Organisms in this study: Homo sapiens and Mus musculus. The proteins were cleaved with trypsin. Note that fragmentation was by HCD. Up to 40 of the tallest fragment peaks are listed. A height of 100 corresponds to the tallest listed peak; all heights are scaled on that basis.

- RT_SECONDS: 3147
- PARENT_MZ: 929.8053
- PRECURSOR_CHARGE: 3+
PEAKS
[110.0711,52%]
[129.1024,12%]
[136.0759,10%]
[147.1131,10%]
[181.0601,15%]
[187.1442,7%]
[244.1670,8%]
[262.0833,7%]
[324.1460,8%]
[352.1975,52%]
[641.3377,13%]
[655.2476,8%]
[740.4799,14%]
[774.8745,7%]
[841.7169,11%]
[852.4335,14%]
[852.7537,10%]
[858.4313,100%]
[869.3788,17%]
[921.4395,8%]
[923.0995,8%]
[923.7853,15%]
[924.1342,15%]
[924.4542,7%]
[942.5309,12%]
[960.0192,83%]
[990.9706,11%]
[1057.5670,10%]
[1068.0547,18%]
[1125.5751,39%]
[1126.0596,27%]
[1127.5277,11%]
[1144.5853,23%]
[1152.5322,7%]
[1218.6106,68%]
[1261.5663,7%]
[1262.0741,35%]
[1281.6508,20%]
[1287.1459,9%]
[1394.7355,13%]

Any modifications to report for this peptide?
No reportable modification.

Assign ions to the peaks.
147.1131 y1 +K, 740.4799 y7, 942.5309 y9 +SD, 1057.5670 y10 +D, 1144.5853 y11 +S, 1281.6508 y12 +H, 641.3377 y12++, 1394.7355 y13 +L, 960.0192 y18++, 1068.0547 y20++ +TD, 1125.5751 y21++ +D, 1218.6106 y22++ +W, 1287.1459 y23++ +H, 858.4313 y23+++, 352.1975 b3 +TLH, 869.3788 b7, 1152.5322 b10 +PSV, 129.1024 y1-H2O, 187.1442 a2, 924.1342 precursor-NH3+++, 324.1460 HW internal, 110.0711 imm. H

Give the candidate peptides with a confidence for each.
TLHWDTDPSVLQLHSDSDLGRGPIK, confident, 99%